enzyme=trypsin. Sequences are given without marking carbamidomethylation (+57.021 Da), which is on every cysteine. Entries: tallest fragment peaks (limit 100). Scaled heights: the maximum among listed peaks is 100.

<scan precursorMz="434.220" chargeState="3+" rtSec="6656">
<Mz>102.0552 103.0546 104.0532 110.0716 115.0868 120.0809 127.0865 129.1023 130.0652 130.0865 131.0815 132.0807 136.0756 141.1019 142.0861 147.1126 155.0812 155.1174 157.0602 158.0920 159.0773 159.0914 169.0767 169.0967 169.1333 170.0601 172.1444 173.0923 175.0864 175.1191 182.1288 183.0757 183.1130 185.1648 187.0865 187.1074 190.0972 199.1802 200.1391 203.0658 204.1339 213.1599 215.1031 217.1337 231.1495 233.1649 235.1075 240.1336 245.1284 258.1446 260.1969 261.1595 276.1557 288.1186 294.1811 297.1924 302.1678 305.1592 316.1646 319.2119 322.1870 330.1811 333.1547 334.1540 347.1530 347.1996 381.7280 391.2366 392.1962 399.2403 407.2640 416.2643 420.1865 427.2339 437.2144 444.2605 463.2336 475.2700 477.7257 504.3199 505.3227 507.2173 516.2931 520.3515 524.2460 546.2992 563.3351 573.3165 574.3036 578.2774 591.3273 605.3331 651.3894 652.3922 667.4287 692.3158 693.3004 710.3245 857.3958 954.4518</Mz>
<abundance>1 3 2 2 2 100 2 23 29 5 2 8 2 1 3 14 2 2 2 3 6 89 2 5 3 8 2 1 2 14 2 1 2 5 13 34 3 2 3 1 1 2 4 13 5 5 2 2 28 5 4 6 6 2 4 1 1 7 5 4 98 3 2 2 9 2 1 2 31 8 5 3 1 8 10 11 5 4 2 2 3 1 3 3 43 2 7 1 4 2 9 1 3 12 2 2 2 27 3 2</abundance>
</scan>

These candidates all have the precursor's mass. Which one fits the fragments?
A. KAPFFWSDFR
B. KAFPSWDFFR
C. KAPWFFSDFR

A, KAPFFWSDFR. Count the b and y ions that match: 10 for A, 7 for B and 6 for C.

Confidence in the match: 99%
Fragment ions:
175.1191	y(1)
322.1870	y(2)
437.2144	y(3)
524.2460	y(4)
710.3245	y(5)
857.3958	y(6)
200.1391	b(2)
297.1924	b(3)
444.2605	b(4)
591.3273	b(5)
158.0920	y(1)-NH3
305.1592	y(2)-NH3
420.1865	y(3)-NH3
507.2173	y(4)-NH3
692.3158	y(5)-H2O
693.3004	y(5)-NH3
347.1530	y(5)-NH3++
182.1288	b(2)-H2O
183.1130	b(2)-NH3
427.2339	b(4)-NH3
573.3165	b(5)-H2O
574.3036	b(5)-NH3
172.1444	a(2)
416.2643	a(4)
563.3351	a(5)
141.1019	int. AP-CO
169.0967	int. AP
203.0658	int. SD
217.1337	int. PF-CO
245.1284	int. PF
316.1646	int. APF
334.1540	int. FW
392.1962	int. PFF
463.2336	int. APFF
578.2774	int. PFFW
120.0809	imm F
159.0914	imm W